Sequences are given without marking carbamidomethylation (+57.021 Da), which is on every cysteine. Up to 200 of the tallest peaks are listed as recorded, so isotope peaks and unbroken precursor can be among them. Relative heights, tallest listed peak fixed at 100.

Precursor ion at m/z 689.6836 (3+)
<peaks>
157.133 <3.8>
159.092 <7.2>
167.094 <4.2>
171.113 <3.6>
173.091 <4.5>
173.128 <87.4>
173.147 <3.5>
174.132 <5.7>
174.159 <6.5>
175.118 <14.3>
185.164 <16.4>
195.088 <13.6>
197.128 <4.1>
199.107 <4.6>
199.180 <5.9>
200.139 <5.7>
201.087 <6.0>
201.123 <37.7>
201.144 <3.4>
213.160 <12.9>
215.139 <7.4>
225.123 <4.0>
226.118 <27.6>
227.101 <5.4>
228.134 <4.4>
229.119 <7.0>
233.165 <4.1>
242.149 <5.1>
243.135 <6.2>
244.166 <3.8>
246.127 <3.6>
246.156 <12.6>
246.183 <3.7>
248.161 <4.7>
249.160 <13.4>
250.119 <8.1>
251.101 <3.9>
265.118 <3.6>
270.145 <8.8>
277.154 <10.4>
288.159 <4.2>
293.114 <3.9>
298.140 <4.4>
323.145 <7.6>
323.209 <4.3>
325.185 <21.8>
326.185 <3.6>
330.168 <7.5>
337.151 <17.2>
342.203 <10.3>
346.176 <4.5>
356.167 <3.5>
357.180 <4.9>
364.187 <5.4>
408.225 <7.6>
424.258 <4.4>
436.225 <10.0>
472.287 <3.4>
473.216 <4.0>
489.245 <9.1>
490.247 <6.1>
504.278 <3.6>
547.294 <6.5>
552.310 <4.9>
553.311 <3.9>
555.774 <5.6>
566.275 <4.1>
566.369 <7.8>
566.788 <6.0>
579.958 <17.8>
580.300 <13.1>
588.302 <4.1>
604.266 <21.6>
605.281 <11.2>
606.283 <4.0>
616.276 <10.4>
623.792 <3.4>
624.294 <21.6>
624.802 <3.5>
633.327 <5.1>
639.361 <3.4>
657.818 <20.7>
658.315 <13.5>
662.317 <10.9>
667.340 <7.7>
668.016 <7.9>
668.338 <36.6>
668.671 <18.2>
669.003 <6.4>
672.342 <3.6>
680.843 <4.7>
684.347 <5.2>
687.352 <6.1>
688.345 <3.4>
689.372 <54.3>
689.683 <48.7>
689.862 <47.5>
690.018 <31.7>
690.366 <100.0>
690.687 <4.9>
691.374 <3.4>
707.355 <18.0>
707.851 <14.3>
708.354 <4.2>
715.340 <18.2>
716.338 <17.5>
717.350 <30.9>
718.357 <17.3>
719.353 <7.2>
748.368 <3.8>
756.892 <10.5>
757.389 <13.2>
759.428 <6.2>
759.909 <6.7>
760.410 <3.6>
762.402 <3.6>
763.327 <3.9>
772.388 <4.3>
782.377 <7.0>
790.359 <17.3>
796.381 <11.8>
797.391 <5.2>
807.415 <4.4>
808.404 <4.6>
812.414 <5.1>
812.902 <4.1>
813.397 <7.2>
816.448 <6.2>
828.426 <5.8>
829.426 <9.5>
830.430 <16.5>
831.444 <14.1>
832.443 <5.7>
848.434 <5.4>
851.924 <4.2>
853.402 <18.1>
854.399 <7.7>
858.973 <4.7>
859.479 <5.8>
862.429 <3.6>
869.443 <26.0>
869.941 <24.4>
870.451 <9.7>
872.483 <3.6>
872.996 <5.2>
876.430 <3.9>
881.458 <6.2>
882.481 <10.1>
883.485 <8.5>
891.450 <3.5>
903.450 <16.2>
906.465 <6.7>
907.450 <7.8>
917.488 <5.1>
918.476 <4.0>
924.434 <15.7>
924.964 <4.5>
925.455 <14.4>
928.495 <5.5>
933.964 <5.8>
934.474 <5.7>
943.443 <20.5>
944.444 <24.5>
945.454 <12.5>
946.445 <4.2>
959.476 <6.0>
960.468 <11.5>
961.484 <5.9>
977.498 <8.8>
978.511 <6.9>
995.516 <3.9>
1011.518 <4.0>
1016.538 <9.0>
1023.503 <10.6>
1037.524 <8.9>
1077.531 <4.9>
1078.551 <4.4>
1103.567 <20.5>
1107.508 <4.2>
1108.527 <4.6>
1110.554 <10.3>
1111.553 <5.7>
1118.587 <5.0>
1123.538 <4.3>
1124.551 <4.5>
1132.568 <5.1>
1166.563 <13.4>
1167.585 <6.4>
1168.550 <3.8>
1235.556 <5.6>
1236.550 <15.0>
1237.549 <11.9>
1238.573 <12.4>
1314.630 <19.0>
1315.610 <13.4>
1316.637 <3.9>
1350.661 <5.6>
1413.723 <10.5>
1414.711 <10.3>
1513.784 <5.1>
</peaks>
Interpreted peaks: 552.310 -> y4; 667.340 -> y5 +D; 853.402 -> y7 +AD; 1023.503 -> y9 +GL; 1110.554 -> y10 +S; 555.774 -> y10++; 1314.630 -> y12 +GF; 657.818 -> y12++; 707.355 -> y13++ +V; 756.892 -> y14++ +V; 869.443 -> y16++ +PQ; 933.964 -> y17++ +E; 201.123 -> b2 +SI; 330.168 -> b3 +E; 748.368 -> y14-NH3++; 924.964 -> y17-H2O++; 925.455 -> y17-NH3++; 173.128 -> a2; 689.683 -> precursor+++; 242.149 -> GLA internal; 325.185 -> PQV internal; 424.258 -> PQVV internal; 174.132 -> a2 M+1; 658.315 -> y12++ M+1; 690.018 -> precursor+++ M+1; 707.851 -> y13++ M+1; 708.354 -> y13++ M+2; 757.389 -> y14++ M+1; 854.399 -> y7 M+1; 869.941 -> y16++ M+1; 934.474 -> y17++ M+1; 1111.553 -> y10 M+1
Rank 1: SIEPQVVGFSGLADDKNYK
Confidence: 99%
Alternatives: none
Formula: C92H143N23O31
Theoretical neutral mass: 2066.0320 Da
Precursor error: -1.5 ppm
Cleavages seen: 10 of 18
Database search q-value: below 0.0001
Observed mass: 2066.029 Da
Order taken from the database: S1-I2, P4-Q5, G8-F9, G11-L12, A13-D14, K16-K19
Probably mixed in: RAEDGSVIDYELIDQDAR (3+), giving 175.118 -> y1; 246.156 -> y2; 604.266 -> y5; 715.340 -> b7; 717.350 -> y6; 830.430 -> y7; 943.443 -> b9; 959.476 -> y8; 1235.556 -> b11; 1350.661 -> y11

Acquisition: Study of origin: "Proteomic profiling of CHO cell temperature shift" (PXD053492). Sample from Cricetulus griseus. Recorded for this sample: strain: CHO-K1 (monoclonal antibody producing); material: cells; medium: SFM-II; treatment: temperature shift to 31 °C. Proteins were subjected to digestion with trypsin. Fragmentation by HCD; spectra measured on Orbitrap Eclipse.